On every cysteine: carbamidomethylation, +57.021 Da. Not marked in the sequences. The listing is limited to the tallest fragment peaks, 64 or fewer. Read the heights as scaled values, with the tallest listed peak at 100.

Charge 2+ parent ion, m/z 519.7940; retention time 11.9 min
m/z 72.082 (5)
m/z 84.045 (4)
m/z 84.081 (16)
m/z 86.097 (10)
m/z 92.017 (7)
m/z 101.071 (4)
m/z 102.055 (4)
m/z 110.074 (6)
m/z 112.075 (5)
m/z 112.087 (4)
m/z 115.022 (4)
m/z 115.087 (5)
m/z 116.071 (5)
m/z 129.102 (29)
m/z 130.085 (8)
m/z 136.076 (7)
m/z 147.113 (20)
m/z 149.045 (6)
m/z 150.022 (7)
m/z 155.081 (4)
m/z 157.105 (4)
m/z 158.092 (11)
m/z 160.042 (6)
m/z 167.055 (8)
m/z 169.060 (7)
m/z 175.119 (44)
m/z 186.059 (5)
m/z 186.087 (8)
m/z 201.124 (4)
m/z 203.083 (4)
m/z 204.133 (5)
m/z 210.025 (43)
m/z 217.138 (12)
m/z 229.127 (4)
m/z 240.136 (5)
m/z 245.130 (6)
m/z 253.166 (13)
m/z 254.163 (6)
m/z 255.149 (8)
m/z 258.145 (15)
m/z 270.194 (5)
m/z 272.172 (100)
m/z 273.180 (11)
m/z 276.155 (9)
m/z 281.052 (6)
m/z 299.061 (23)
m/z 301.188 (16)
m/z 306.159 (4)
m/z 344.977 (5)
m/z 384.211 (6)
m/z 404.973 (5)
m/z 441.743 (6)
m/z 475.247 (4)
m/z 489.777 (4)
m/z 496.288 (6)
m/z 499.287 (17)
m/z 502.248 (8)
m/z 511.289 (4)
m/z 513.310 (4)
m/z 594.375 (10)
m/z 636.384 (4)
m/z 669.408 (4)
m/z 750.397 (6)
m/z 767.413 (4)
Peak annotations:
175.119  y1+
272.172  y2+
270.194  b2+
496.288  b4+
767.413  b6+
384.211  b6++
158.092  y1-NH3+
254.163  y2-H2O+
253.166  b2-NH3+
240.136  b4-NH3++
750.397  b6-NH3+
84.045  immonium E-H2O
86.097  immonium L/I
102.055  immonium E
112.087  immonium R-NH3
Best match: LRPERDPR
Certainty: 95%
Elemental formula: C43H75N17O13
Calculated monoisotopic mass: 1037.5730 Da
Precursor error: +0.4 ppm
Explained intensity: 35%
Backbone bonds with an ion: 4 of 7
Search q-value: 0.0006
Protein's organism: Mus musculus

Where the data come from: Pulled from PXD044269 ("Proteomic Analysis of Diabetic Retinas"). Organism(s): Mus musculus. Digestion was done with trypsin. For these measurements the instrument was LTQ Orbitrap Velos and fragmentation was done by HCD.